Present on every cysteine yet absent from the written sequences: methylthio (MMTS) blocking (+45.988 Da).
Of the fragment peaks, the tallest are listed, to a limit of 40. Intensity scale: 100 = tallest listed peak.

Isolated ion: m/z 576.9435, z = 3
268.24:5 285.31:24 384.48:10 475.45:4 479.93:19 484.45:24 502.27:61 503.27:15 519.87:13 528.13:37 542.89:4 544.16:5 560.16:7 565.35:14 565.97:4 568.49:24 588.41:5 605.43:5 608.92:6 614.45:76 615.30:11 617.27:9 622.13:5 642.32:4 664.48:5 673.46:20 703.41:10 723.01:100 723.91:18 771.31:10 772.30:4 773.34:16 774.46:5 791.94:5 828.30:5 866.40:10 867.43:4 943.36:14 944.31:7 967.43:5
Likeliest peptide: FHVEEEGKGVDPSGNK
Confidence: confident, 99%
Modified residues: none | Molecular formula: C74H113N21O27 | Theoretical neutral mass: 1727.8115 Da | Intensity explained: 64% | Observed mass: 1727.809 Da | Stretches of unproven order: G9-V10, P12-K16
What each peak is: 479.93 (y10(2+)), 502.27 (y5), 503.27 (y5 13C), 528.13 (y15(3+)), 544.16 (y11(2+)), 605.43 (b11-H2O(2+)), 608.92 (y12(2+)), 614.45 (b11(2+)), 617.27 (y6), 642.32 (b5), 664.48 (y13-H2O(2+)), 673.46 (y13(2+)), 723.01 (y14(2+)), 771.31 (b6), 772.30 (b6 13C), 773.34 (y8), 774.46 (y8 13C), 828.30 (b7)

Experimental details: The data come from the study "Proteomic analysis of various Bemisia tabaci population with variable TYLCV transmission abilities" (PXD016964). This sample is of Bemisia tabaci origin. Sample details: material: whole adult insects; medium: cotton seedlings. Enzymatic digestion was performed using trypsin. Instrument of acquisition: LTQ Orbitrap Velos. Fragment tolerance: 0.5 m/z.